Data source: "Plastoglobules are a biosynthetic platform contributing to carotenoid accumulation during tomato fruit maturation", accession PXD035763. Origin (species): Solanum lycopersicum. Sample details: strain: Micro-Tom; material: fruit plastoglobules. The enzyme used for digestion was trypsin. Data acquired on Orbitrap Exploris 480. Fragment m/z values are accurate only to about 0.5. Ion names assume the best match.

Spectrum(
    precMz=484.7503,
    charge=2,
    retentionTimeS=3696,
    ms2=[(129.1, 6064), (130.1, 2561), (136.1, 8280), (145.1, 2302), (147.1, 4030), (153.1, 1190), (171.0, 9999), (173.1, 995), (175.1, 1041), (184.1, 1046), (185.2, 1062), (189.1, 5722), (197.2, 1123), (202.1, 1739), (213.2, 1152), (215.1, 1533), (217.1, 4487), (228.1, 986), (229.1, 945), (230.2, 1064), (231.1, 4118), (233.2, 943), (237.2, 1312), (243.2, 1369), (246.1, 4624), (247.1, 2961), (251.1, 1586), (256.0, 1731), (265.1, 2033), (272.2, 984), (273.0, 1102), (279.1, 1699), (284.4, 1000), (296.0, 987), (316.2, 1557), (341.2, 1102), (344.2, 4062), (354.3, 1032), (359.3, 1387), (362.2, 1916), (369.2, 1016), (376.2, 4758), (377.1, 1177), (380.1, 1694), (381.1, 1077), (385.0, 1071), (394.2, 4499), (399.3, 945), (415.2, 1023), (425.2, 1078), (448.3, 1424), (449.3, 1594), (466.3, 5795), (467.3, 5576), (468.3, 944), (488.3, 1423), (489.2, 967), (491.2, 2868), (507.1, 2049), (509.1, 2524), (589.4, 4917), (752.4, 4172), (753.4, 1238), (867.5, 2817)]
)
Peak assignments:
y1	147.1
y2	246.1
y3	359.3
y4	488.3
y5	589.4
y6	752.4
y7	867.5
b2	217.1
b3	380.1
y1-H2O	129.1
y2-H2O	228.1
y3-H2O	341.2
b3-H2O	362.2
a2	189.1
immonium Y	136.1
y6 isotope	753.4
Best match: TDYTEIVK (near certain, 99%)
PTMs: none; Calculated monoisotopic mass: 967.4862 Da; Precursor mass error: -0.2 ppm; Explained intensity: 36%; Bond coverage: 7 of 7; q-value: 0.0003; Species: Solanum lycopersicum; Measured neutral mass: 967.486 Da